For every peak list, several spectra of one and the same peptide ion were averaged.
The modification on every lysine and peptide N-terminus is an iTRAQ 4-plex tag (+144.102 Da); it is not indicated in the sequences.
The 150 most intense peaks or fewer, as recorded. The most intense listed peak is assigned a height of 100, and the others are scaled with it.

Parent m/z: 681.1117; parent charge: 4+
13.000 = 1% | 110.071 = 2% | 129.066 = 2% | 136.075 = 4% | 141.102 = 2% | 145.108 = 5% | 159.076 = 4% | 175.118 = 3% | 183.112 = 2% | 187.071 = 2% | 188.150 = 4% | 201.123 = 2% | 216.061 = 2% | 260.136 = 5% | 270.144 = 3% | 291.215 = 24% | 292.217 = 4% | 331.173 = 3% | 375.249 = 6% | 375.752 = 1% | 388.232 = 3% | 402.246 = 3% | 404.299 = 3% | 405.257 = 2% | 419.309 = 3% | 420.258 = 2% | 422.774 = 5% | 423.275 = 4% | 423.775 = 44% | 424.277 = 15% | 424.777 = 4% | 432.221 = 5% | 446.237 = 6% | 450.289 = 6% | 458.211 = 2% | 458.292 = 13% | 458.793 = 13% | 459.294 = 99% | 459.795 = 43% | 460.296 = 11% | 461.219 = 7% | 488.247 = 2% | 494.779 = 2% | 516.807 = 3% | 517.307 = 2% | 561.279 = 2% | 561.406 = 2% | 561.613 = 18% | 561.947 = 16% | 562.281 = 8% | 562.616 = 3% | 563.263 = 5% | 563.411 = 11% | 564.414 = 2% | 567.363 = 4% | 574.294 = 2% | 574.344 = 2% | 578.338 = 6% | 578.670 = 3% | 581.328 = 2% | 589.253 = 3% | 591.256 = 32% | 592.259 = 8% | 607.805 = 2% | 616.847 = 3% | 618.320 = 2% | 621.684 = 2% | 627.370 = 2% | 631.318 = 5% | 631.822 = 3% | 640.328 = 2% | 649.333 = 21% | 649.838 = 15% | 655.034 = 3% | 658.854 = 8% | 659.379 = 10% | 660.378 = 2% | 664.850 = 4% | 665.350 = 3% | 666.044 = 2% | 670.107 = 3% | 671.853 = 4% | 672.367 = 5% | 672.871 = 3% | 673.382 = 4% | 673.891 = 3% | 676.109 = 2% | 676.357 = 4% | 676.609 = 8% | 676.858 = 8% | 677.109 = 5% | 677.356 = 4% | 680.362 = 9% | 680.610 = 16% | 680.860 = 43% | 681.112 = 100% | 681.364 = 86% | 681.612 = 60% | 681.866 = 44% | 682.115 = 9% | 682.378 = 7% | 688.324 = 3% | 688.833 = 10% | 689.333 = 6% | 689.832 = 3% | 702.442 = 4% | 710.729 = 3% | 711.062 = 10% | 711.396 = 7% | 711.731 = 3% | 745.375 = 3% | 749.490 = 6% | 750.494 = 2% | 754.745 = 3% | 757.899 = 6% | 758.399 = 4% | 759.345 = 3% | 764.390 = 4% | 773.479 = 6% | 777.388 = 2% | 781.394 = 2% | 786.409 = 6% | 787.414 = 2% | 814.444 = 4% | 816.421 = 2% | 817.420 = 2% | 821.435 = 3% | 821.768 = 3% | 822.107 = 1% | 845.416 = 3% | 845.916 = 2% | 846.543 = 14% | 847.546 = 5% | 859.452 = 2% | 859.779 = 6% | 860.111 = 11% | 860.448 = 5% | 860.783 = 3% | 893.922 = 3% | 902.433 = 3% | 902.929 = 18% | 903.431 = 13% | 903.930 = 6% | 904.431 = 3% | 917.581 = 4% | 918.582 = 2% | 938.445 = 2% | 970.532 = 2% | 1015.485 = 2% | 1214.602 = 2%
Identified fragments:
ion	m/z
cleaved tag	145.108
int. DA-CO	159.076
int. DA	187.071
b1	260.136
int. PAT	270.144
y1	291.215
y1 iso1	292.217
b2	331.173
y3++	375.249
y3++ iso1	375.752
int. KD	388.232
int. EK	402.246
y4++	423.775
y4++ iso1	424.277
y4++ iso2	424.777
a3	432.221
y5++	459.294
y5++ iso1	459.795
y5++ iso2	460.296
y6++	516.807
y6++ iso1	517.307
a4	563.263
y2	563.411
y2 iso1	564.414
y11+++	578.338
y11+++ iso1	578.670
y7++	581.328
b4	591.256
b4 iso1	592.259
y8++	616.847
int. TEKD	618.320
int. APWK	627.370
b9++	631.318
b9++ iso1	631.822
y13+++	655.034
precursor-H2O++++	676.609
precursor-NH3++++	676.858
precursor-NH3++++ iso1	677.109
precursor-NH3++++ iso2	677.356
precursor++++	681.112
precursor++++ iso1	681.364
precursor++++ iso2	681.612
precursor++++ iso3	681.866
b10++	688.833
b10++ iso1	689.333
b10++ iso2	689.832
y15+++	711.062
y15+++ iso1	711.396
y15+++ iso2	711.731
b11++	745.375
y3	749.490
y3 iso1	750.494
y16+++	754.745
b6	759.345
int. PATEKD	786.409
int. PATEKD iso1	787.414
y18+++	821.435
y18+++ iso1	821.768
y18+++ iso2	822.107
b13++	845.416
b13++ iso1	845.916
y4	846.543
y4 iso1	847.546
b14-H2O++	893.922
b14++	902.929
b14++ iso1	903.431
b14++ iso2	903.930
b14++ iso3	904.431
y5	917.581
y5 iso1	918.582
b15++	938.445
Top hit: DAEMPATEKDLAEDAPWKK
How sure: confident
Modified residues: only the fixed ones
Elemental formula: C109[13C]12H193N27[15N]4O37S
Bond coverage: 16 of 18
Order taken from the database: P5-A6, T7-E8

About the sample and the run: Taxon: Plasmodium falciparum. Tandem mass spectra were obtained by HCD.